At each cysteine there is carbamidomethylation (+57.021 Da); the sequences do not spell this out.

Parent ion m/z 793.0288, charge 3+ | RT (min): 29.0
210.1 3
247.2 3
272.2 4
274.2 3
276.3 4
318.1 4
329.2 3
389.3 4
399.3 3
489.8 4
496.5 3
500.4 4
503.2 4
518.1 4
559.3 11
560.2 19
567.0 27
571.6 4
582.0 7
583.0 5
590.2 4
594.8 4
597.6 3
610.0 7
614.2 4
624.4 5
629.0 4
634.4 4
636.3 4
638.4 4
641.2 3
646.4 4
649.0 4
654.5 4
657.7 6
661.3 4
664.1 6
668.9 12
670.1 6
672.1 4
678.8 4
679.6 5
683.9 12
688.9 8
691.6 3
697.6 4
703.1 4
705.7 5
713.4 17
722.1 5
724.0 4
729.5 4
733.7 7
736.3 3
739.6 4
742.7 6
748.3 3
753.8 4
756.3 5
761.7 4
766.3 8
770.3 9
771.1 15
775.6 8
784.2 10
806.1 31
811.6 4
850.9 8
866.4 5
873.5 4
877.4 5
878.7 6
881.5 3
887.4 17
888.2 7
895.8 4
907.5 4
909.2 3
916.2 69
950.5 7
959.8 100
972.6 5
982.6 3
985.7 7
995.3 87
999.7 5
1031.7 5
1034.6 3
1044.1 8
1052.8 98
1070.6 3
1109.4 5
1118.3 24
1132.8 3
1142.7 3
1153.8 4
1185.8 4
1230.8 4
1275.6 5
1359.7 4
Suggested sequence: AAMDASGYAYEDVRSGVTQETR (very strong)
Modified residues: none
Molecular formula: C98H153N29O38S
Error: -0.3 ppm
Matched intensity: 53%
Cleavages seen: 14 of 21
Precursor neutral mass: 2376.065 Da
Order taken from the database: V13-R14, S15-V17, T18-E20, T21-R22
Explained peaks: [(276.3, "y2"), (634.4, "y5"), (877.4, "y8"), (567.0, "y10++"), (624.4, "y11++"), (688.9, "y12++"), (770.3, "y13++"), (806.1, "y14++"), (887.4, "y15++"), (916.2, "y16++"), (959.8, "y17++"), (995.3, "y18++"), (1052.8, "y19++"), (1118.3, "y20++"), (274.2, "b3"), (389.3, "b4")]

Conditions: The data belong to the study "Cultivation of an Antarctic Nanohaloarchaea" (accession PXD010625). Sample conditions: run type: fraction series; organism: Candidatus Nanohaloarchaeum antarcticus with Halorubrum lacusprofundi (enrichment co-culture); material: cells (whole cell protein extract); extract: SDS-PAGE gel slice, in-gel trypsin digest; fraction: gel slice 175-315 kDa. The digest was prepared with trypsin. Instrument = Orbitrap Fusion Lumos. MS2 resolution: low (0.5 m/z tolerance).